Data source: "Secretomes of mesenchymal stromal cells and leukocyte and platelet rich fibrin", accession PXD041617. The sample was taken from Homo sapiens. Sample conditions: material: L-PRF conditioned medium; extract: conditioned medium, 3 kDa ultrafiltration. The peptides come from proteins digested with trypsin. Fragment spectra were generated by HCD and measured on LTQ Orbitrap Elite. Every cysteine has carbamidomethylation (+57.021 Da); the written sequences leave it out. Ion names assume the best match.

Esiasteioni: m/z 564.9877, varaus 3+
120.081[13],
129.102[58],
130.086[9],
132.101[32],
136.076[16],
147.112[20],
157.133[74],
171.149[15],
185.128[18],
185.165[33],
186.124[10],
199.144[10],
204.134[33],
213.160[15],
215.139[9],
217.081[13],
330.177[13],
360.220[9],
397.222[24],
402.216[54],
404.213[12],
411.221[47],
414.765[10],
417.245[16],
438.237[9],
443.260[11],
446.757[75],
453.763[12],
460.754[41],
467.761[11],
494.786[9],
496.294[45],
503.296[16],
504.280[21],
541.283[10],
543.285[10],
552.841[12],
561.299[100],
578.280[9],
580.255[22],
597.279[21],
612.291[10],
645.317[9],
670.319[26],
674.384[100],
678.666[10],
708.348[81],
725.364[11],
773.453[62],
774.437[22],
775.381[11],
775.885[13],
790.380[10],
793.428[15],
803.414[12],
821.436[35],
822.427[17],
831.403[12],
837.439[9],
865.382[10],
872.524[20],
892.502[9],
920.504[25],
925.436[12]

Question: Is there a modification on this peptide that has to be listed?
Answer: The answer is no.

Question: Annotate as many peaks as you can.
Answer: 674.38 (y8), 561.30 (y7), 708.35 (b5), 773.45 (y9), 129.10 (y1-H2O), 402.22 (b6-H2O²⁺), 411.22 (b6²⁺), 460.75 (b7²⁺), 821.44 (b6), 185.17 (int. LV-CO), 204.13 (y2), 920.50 (b7), 580.26 (b4), 504.28 (y6), 147.11 (y1), 872.52 (y10), 417.25 (y5), 136.08 (immonium Y), 213.16 (int. LV), 171.15 (int. VV-CO), 803.41 (b6-H2O), 199.14 (int. VV), 186.12 (y2-H2O), 543.29 (y7-H2O), 892.50 (a7), 360.22 (y4), 130.09 (y1-NH3)

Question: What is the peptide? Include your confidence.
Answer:
1. MREYKLVVLGSGGVGK (prob. 99%)

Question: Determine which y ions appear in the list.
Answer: y1, y2, y4, y5, y6, y7, y8, y9 and y10.

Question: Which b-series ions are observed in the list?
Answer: b4, b5, b6 and b7.

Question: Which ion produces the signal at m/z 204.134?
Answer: The peak at m/z 204.134 belongs to y2, i.e. the last 2 residues (GK), charge 1+.

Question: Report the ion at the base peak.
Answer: Ion: y8. m/z: 674.384. Corresponds to the last 8 residues (LGSGGVGK), charge 1+.